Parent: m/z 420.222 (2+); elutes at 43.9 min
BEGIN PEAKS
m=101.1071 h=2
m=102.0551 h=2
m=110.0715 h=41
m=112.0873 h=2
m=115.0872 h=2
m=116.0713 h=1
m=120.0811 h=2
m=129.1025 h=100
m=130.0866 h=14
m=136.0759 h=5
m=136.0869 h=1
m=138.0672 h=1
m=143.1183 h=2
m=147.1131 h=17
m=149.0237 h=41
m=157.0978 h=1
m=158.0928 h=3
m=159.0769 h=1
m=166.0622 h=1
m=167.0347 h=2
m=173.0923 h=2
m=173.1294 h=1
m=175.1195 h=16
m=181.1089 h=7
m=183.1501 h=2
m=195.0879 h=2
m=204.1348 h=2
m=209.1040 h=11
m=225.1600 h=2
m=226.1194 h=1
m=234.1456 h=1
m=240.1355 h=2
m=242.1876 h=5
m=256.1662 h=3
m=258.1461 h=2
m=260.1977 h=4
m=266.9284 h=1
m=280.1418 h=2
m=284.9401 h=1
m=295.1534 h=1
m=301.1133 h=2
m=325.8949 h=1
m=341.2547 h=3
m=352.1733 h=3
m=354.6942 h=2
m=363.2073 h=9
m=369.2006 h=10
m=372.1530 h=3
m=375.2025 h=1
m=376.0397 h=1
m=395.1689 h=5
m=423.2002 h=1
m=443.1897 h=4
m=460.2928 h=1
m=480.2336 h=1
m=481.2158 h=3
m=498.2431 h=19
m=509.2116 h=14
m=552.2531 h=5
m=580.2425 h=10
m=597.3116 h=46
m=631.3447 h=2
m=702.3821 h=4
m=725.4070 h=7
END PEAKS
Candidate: HAADNALK
Est. probability: 99%
Not ruled out: none found
Theoretical neutral mass: 838.4297 Da
Observed mass: 838.429 Da
Matched peaks:
mz,ion
101.1071,imm(K)
110.0715,imm(H)
129.1025,y_1-H2O
130.0866,y_1-NH3
147.1131,y_1
181.1089,a_2
209.1040,b_2
242.1876,y_2-H2O
260.1977,y_2
280.1418,b_3
301.1133,int(ADN)
372.1530,int(AADN)
395.1689,b_4
481.2158,a_5
509.2116,b_5
631.3447,y_6
702.3821,y_7

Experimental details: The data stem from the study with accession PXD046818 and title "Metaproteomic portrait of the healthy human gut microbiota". Sample conditions: organism: human gut metagenome; material: feces; clinical group: healthy. Protease: trypsin. Spectra from orbitrap, fragmentation method HCD.